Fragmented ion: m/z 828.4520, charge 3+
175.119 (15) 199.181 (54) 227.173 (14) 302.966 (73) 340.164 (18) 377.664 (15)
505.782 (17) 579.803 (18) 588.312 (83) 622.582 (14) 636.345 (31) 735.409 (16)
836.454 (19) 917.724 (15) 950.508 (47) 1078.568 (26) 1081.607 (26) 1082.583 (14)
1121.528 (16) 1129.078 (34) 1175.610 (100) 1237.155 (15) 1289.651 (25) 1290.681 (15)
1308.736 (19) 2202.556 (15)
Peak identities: 175.119: y1, 636.345: y5, 735.409: y6, 836.454: y7, 950.508: y8, 1078.568: y9, 1175.610: y10, 588.312: y10++, 1289.651: y11, 1129.078: y21++, 227.173: b2, 505.782: b10++, 1081.607: b11, 1308.736: b13, 579.803: y10-NH3++, 199.181: a2
Match: LIGDAAKNQVALNPQNTVFDAKR
Confidence: confident, 99%
Other candidates: n/a
Monoisotopic mass: 2482.3292 Da
Protein match: Heat shock 70 kDa protein 1A (HSPA1A, P0DMV8)
Neutral mass: 2482.334 Da
Order not fixed by the main ion series: G3-V10, F19-K22

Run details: The sample was obtained from Homo sapiens. Conditions of this sample: strain: HEK293; material: cells; extract: FLAG immunoprecipitation. The enzyme used for digestion was trypsin. Precursors were fragmented using HCD; instrument: Q Exactive HF.